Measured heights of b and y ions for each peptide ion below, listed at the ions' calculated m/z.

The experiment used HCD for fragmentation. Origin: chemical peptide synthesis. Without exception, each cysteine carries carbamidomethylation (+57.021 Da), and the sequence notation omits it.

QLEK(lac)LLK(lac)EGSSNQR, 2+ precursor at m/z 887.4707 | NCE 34
[175.119, 0.35] "y1", [242.150, 0.21] "b2", [303.178, 0.07] "y2", [371.193, 0.30] "b3", [417.220, 0.06] "y3"
[504.252, 0.13] "y4", [571.309, 0.12] "b4", [591.284, 0.08] "y5", [648.306, 0.72] "y6", [684.393, 0.09] "b5"
[777.349, 0.82] "y7", [977.465, 1.00] "y8", [1090.549, 1.00] "y9", [1203.633, 0.66] "y10", [1403.749, 0.30] "y11"
[1532.792, 0.26] "y12"

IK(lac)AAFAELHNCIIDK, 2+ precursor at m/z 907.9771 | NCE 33
[147.113, 0.31] "y1", [262.140, 0.54] "y2", [314.207, 1.00] "b2", [375.224, 0.35] "y3", [385.245, 0.93] "b3"
[456.282, 0.32] "b4"

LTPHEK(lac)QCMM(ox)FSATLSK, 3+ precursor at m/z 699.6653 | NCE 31
[147.113, 0.80] "y1", [215.139, 0.98] "b2", [234.145, 0.58] "y2", [347.229, 0.34] "y3", [448.277, 0.28] "y4"
[450.728, 0.10] "y8^2", [453.738, 0.27] "b7^2", [516.249, 0.19] "y9^2", [519.314, 0.17] "y5", [596.264, 0.03] "y10^2"
[599.273, 0.01] "b9^2", [606.346, 0.73] "y6", [753.414, 1.00] "y7", [778.409, 0.52] "b6", [893.402, 0.04] "y14^2"
[900.450, 0.82] "y8", [906.468, 0.30] "b7", [941.928, 0.14] "y15^2", [1031.490, 0.22] "y9", [1066.499, 0.01] "b8"